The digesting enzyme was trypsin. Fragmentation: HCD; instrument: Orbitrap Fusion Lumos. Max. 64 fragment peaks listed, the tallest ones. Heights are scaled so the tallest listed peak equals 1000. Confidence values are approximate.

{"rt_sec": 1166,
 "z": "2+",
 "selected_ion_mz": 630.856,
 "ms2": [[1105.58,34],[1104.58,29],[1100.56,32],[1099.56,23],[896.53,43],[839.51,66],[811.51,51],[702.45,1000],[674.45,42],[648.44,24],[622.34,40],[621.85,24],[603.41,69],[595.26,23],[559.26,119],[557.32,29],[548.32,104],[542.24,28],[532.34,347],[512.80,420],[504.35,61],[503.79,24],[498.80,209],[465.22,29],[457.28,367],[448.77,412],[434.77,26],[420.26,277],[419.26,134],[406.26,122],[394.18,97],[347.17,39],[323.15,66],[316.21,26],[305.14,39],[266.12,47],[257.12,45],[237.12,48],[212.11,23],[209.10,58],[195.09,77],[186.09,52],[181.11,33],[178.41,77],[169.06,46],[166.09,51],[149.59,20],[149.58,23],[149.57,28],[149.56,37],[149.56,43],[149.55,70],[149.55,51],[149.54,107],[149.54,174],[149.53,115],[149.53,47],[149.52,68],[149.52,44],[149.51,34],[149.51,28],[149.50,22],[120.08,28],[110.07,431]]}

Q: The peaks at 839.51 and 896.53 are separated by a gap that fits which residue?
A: Here the gap is 57.02, a match for glycine (G) with its residue mass of 57.02.

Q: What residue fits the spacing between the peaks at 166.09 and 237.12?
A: The gap comes to 71.03. The residue that fits is alanine (A), residue mass 71.04.

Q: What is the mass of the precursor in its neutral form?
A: Using (m/z − 1.00728) × 2, the mass is 1259.697 Da.

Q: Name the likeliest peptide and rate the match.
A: (tmtpro)-NLVAHGQAF (secure, 99%)

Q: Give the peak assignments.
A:
110.07 H immonium
120.08 F immonium
166.09 y1
181.11 internal AH-CO
186.09 internal GQ
195.09 internal HG
209.10 internal AH
237.12 y2
257.12 internal GQA
266.12 internal AHG
323.15 internal HGQ
347.17 y3-H2O
394.18 internal AHGQ
419.26 b1
420.26 b5++
448.77 b6++
503.79 b7-H2O++
504.35 a2
512.80 b7++
532.34 b2
542.24 y5-NH3
548.32 b8++
559.26 y5
603.41 a3
621.85 precursor-H2O++
622.34 precursor-NH3++
674.45 a4
702.45 b4
811.51 a5
839.51 b5
896.53 b6

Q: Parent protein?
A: Armadillo repeat-containing protein 6 (ARMC6, Q6NXE6), residues 440 to 448.

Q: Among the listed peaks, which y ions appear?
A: y1, y2 and y5.